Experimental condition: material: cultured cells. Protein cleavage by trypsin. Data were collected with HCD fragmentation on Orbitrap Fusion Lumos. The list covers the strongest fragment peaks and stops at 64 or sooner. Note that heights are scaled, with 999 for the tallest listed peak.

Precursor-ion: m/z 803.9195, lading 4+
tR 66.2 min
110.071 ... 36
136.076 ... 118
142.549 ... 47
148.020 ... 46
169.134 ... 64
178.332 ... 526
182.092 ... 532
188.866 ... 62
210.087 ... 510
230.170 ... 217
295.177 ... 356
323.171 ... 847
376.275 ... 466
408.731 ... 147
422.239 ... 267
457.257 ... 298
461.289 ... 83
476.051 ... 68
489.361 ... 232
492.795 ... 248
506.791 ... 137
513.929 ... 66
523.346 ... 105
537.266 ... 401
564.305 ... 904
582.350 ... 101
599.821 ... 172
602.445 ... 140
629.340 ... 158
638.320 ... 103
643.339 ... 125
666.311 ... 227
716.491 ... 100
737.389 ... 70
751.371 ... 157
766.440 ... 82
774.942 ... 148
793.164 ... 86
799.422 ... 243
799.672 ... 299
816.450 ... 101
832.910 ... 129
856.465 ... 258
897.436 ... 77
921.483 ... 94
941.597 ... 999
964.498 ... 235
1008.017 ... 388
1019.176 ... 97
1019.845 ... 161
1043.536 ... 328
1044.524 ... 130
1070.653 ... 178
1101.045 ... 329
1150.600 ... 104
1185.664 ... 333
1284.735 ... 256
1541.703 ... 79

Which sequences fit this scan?
[+229.1629]-RQTSGGPVDASSEYQQELERELFK[+229.1629], 99%

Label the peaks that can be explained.
564.31: b9(2+) | 376.28: y1 | 1008.02: y14(2+) | 1101.05: y16(2+) | 1043.54: y15(2+) | 799.67: p-NH3(4+) | 457.26: b7(2+) | 856.47: y11(2+) | 799.42: p-H2O(4+) | 964.50: y13(2+) | 230.17: tag ion | 599.82: b10(2+) | 751.37: b13(2+) | 774.94: y10(2+) | 408.73: b6(2+) | 506.79: b8(2+) | 832.91: b14(2+) | 643.34: b11(2+) | 136.08: imm(Y) | 523.35: y2 | 1150.60: y17(2+) | 582.35: y7(2+) | 816.45: b6 | 461.29: y5(2+) | 897.44: b22(3+)

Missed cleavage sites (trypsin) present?
Missed cleavage count: 2; located after R1 and R20.

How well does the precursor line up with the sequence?
The calculated m/z comes out at 803.9202, for an error of -0.8 ppm.

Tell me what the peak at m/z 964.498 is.
m/z 964.498: y13(2+), the last 13 residues (SEYQQELERELFK), charge 2+.

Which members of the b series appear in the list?
b6, b7, b8, b9, b10, b11, b13, b14 and b22.